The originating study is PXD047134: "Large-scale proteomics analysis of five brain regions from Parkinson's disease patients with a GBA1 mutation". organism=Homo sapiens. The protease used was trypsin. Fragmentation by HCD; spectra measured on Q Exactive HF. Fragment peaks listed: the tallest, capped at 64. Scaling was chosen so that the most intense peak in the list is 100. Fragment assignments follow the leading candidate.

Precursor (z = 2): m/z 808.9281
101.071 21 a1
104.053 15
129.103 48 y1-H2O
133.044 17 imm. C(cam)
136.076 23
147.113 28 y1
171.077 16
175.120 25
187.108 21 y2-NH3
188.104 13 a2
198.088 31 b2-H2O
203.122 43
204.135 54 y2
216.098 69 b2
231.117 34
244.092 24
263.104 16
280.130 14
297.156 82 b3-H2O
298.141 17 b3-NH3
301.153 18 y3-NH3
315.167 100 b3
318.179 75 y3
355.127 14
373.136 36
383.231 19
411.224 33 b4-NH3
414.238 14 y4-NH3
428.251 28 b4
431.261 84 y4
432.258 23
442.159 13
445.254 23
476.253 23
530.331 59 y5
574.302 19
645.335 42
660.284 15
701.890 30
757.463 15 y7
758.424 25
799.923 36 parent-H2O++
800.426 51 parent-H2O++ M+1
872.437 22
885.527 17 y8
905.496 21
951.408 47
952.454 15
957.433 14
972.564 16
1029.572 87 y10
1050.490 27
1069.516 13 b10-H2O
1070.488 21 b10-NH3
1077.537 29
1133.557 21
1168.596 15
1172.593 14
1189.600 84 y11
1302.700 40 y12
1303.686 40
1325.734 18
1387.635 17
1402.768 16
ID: QSVLC[+57.0215]GSQNIVLNGK (99%)
Mods: carbamidomethylation on C5 | Molecular formula: C67H117N21O23S | Matched intensity: 59% | Bond coverage: 11 of 14 | Source protein: Dynactin subunit 5 (DCTN5, Q9BTE1) | Location: 25-39 | Neutral mass: 1615.842 Da | Order not shown by the fragments: Q1-S2, G6-S7, N9-I10